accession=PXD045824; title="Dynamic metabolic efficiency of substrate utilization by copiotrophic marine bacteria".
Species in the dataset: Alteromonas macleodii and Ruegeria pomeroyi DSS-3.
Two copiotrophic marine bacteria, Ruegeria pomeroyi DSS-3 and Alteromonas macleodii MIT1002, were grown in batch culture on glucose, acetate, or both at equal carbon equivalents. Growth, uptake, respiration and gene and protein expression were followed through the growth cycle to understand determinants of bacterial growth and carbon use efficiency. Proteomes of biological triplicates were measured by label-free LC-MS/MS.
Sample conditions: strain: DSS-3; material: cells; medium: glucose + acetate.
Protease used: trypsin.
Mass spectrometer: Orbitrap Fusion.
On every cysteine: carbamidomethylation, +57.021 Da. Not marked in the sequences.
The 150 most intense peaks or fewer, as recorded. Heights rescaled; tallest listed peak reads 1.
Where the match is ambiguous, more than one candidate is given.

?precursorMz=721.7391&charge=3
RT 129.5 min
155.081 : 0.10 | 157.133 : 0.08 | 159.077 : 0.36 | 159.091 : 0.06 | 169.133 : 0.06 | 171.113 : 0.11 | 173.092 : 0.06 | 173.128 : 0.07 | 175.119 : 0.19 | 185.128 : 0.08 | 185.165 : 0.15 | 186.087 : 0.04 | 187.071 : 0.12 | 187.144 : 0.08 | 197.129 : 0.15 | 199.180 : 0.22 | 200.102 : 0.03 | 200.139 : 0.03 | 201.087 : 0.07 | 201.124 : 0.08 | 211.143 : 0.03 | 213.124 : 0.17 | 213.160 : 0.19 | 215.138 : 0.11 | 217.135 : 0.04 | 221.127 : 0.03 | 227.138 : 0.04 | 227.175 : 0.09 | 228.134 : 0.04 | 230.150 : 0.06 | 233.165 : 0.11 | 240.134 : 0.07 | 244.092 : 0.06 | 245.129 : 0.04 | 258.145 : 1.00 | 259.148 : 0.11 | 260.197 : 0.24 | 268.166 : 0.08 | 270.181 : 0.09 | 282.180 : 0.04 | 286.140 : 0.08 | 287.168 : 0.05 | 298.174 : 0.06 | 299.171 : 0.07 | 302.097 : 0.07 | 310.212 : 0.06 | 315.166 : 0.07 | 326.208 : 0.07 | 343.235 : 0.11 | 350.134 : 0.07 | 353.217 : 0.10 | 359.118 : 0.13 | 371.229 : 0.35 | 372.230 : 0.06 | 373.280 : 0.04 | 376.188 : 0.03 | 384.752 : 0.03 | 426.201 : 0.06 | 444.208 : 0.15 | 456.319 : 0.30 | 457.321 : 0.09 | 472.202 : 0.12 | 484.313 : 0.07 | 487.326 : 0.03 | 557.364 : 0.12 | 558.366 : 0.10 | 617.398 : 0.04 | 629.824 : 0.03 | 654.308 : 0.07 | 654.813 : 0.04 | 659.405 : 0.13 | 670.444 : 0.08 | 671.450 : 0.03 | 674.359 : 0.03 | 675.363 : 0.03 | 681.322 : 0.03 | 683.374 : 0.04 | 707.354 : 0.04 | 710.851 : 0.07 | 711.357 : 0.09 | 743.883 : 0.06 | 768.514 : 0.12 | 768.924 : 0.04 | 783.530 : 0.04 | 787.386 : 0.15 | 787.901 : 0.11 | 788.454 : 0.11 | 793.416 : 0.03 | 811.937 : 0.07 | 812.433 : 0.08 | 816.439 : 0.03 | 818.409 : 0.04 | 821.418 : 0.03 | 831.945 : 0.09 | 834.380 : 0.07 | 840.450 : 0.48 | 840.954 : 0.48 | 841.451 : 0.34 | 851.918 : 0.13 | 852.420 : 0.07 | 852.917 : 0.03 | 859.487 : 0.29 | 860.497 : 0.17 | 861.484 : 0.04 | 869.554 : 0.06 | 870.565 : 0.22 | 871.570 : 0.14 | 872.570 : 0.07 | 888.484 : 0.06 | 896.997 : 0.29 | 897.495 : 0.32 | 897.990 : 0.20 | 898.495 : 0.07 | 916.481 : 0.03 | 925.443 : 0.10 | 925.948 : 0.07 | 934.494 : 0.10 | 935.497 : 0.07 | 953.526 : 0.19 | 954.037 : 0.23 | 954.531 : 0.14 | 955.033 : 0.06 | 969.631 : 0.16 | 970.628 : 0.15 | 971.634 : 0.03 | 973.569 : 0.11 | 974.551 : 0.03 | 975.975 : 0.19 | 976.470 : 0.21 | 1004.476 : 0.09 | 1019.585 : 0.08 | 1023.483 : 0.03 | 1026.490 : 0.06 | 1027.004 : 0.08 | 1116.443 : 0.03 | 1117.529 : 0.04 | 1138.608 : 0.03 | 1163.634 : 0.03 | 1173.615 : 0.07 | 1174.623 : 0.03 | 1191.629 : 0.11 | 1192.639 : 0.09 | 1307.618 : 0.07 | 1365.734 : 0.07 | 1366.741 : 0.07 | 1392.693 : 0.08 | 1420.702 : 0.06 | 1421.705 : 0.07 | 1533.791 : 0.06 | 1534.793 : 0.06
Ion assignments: none
Best candidate: unidentified